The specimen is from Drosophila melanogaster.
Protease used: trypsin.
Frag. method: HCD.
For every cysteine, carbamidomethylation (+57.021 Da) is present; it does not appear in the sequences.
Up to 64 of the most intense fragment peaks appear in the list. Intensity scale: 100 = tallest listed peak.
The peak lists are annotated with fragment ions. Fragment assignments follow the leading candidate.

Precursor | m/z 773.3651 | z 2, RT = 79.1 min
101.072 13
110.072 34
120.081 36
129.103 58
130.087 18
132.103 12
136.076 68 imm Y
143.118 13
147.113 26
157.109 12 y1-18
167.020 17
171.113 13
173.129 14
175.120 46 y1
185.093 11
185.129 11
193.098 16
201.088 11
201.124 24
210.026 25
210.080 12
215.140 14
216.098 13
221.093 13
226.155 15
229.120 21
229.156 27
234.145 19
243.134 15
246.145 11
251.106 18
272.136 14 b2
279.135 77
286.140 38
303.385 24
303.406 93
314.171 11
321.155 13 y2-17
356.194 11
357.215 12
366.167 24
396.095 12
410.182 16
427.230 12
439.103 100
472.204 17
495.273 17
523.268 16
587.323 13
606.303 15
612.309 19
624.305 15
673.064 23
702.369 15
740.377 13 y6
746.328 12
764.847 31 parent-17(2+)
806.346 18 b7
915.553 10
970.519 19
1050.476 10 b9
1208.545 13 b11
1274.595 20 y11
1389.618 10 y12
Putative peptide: RDAGNYEMITGYR
Certainty: 99%
Modified residues: none
Elemental formula: C65H100N20O22S
Precursor mass error: +7.4 ppm
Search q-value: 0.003
Observed mass: 1544.716 Da
Order not shown by the fragments: A3-E7, M8-I9, T10-G11